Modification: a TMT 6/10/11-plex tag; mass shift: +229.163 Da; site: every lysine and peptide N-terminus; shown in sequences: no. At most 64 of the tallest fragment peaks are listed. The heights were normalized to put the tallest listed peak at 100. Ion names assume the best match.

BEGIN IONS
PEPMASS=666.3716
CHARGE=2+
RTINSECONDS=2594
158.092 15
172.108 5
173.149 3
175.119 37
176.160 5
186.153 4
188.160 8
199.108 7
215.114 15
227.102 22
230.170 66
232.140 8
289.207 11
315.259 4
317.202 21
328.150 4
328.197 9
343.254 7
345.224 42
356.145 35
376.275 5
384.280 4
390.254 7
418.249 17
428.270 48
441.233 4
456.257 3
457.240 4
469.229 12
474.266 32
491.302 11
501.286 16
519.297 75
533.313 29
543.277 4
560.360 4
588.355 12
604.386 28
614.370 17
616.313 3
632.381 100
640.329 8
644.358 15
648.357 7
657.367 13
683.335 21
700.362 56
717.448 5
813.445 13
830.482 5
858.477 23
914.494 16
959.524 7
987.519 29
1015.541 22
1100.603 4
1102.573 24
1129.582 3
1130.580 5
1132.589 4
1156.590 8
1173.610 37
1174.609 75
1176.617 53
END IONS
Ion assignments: 158.092 = y1-17 | 175.119 = y1 | 199.108 = internal PE-28 | 215.114 = y2-17 | 227.102 = internal PE | 230.170 = whole tag | 232.140 = y2 | 289.207 = a1 | 317.202 = b1 | 328.197 = y3-17 | 345.224 = y3 | 356.145 = internal PEE | 390.254 = a2 | 418.249 = b2 | 441.233 = internal TIPE | 456.257 = y4-18 | 457.240 = y4-17 | 469.229 = internal IPEE | 474.266 = y4 | 491.302 = a3 | 501.286 = b3-18 | 519.297 = b3 | 604.386 = a4 | 614.370 = b4-18 | 632.381 = b4 | 657.367 = precursor-18^2 | 683.335 = y6-17 | 700.362 = y6 | 813.445 = y7 | 830.482 = a6 | 858.477 = b6 | 914.494 = y8 | 959.524 = a7 | 987.519 = b7 | 1015.541 = y9 | 1100.603 = b8
Assignment: STTIPEELGR, high
Modified residues: only the fixed ones
Formula: C54[13C]4H99N14[15N]O20
Theoretical neutral mass: 1330.7295 Da
Precursor mass error: -0.7 ppm
Intensity explained: 68%
Bond coverage: 8 of 9
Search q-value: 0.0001
Measured neutral mass: 1330.729 Da

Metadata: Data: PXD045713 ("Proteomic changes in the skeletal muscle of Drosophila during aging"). Sampled organism(s): Drosophila melanogaster. The sample: run type: fraction series; strain: w1118; material: thorax (skeletal muscle), male; mixed conditions: age 1 week and 8 weeks; fraction: 6. Digestion was done with trypsin. Acquisition details: instrument Orbitrap Fusion, fragmentation HCD.